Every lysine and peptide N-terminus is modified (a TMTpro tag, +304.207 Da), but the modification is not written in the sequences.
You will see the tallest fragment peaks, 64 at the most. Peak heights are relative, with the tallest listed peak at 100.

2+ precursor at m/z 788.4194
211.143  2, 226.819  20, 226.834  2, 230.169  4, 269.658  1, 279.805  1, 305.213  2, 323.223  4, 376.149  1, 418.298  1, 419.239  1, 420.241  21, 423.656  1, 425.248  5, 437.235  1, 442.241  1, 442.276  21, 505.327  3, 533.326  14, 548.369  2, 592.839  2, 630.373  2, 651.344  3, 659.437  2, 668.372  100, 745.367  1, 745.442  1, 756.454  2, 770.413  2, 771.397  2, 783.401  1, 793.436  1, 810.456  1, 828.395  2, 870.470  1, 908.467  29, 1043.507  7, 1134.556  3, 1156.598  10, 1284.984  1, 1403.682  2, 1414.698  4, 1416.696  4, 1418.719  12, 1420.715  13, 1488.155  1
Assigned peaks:
  442.276 y4
  668.372 y6 +PE
  783.401 y7 +D
  1043.507 y9 +PY
  1156.598 y10 +I
  420.241 b1 +D
  533.326 b2 +I
  630.373 b3 +P
  793.436 b4 +Y
  908.467 b5 +D
  1134.556 b7 +PE
  425.248 y4-NH3
  651.344 y6-NH3
  505.327 a2
  211.143 internal IP
  376.149 internal PYD
  305.213 intact tag
Top candidate: DIPYDPEPIGR
Reliability: very high
Not ruled out: none
Formula: C65[13C]7H111N15[15N]2O22
Theoretical neutral mass: 1574.8265 Da
Precursor mass error: -1.4 ppm
Share of listed intensity explained: 71%
Bond coverage: 6 of 10
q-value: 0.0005

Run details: Proteolysis was carried out with trypsin. Acquisition was done on Orbitrap Fusion Lumos.